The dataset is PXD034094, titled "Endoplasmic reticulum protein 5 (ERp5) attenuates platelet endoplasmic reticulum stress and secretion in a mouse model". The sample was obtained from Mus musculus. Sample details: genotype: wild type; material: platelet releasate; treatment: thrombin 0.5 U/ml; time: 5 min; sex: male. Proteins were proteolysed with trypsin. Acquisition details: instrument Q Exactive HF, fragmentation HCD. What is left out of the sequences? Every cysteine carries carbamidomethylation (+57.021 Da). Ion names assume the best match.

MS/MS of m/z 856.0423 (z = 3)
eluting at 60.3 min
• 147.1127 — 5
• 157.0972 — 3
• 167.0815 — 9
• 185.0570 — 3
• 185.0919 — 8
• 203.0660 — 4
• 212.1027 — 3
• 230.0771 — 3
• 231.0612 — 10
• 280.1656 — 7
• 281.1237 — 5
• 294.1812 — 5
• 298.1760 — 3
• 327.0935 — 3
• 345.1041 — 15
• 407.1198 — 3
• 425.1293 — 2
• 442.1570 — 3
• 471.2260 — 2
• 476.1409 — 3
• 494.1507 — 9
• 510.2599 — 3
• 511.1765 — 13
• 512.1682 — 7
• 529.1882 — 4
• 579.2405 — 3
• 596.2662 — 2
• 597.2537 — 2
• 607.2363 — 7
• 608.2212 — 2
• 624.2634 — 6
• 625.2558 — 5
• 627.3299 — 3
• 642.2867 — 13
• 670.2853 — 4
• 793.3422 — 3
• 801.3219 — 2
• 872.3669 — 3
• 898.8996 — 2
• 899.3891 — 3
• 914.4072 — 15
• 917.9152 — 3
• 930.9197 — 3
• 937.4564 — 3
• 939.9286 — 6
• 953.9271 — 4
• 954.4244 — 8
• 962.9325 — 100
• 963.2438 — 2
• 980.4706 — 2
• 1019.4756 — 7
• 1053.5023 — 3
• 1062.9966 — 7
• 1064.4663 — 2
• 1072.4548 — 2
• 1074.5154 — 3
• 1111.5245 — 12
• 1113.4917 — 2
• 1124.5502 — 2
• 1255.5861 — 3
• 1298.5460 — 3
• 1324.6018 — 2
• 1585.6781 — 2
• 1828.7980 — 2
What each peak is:
ion	m/z
y1 +K	147.1127
y2 +F	294.1812
y4 +TS(+27.99)	510.2599
y5 +C	670.2853
y6 +M	801.3219
y7 +A	872.3669
y9 +AE	1072.4548
y11 +PE	1298.5460
y15^2	914.4072
y16^2 +P	962.9325
y17^2 +L	1019.4756
y18^2 +S	1062.9966
y19^2 +P	1111.5245
b2 +DD	231.0612
b3 +N	345.1041
b4 +P	442.1570
b5 +S	529.1882
y16-H2O^2	953.9271
y16-NH3^2	954.4244
b3-H2O	327.0935
b4-NH3	425.1293
b5-H2O	511.1765
b5-NH3	512.1682
b6-H2O	624.2634
b17-H2O^2	939.9286
a2	203.0660
internal PS-CO	157.0972
internal PS-H2O	167.0815
internal PS	185.0919
internal NP	212.1027
internal DN	230.0771
internal PSL-H2O	280.1656
internal PSL	298.1760
internal PPFE	471.2260
internal PPFER	627.3299
Best hit: DDNPSLPPFERPEAEAMCTS(+27.99)FK (toss-up, 50%); or DDNPSLPPFERPEAEAMCT(+27.99)SFK (toss-up, 40%)
Source protein: Albumin (Alb, P07724) | Taxon: Mus musculus | Observed mass: 2565.105 Da